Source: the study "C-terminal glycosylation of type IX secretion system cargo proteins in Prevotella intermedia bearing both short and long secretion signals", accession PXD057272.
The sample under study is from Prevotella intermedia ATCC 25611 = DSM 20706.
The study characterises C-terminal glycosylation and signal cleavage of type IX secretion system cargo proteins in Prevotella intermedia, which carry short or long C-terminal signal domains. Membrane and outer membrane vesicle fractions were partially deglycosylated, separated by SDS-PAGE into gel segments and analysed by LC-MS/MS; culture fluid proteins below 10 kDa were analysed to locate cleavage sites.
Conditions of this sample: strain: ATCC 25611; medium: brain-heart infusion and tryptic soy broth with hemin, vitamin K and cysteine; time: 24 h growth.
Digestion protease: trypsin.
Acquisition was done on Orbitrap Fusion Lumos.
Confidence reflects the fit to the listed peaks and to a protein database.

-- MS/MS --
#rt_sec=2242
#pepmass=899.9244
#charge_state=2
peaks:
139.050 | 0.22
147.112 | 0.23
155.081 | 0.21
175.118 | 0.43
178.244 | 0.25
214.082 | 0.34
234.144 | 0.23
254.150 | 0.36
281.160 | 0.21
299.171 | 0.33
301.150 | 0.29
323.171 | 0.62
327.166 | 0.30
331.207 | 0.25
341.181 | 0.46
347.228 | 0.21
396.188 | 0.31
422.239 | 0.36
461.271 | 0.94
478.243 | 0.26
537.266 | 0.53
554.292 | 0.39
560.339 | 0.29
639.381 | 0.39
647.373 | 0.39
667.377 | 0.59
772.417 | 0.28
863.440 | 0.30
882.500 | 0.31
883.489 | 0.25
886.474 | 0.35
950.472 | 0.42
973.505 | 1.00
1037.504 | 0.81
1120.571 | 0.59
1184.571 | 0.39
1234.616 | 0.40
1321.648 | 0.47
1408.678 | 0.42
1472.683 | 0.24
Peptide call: (ac)-GGGLSSNFSSSNAIM(ox)GVR [favoured]
Peak assignments: 175.118: y1 +R, 331.207: y3 +GV, 478.243: y4 +M(ox), 863.440: y8, 950.472: y9 +S, 1037.504: y10 +S, 1184.571: y11 +F, 1472.683: y14 +SSN, 214.082: b3 +(ac)-GGG, 327.166: b4 +L, 886.474: y9-CH4SO, 973.505: y10-CH4SO, 1120.571: y11-CH4SO, 1234.616: y12-CH4SO, 1321.648: y13-CH4SO, 1408.678: y14-CH4SO, 139.050: b2-H2O, 396.188: b5-H2O, 299.171: a4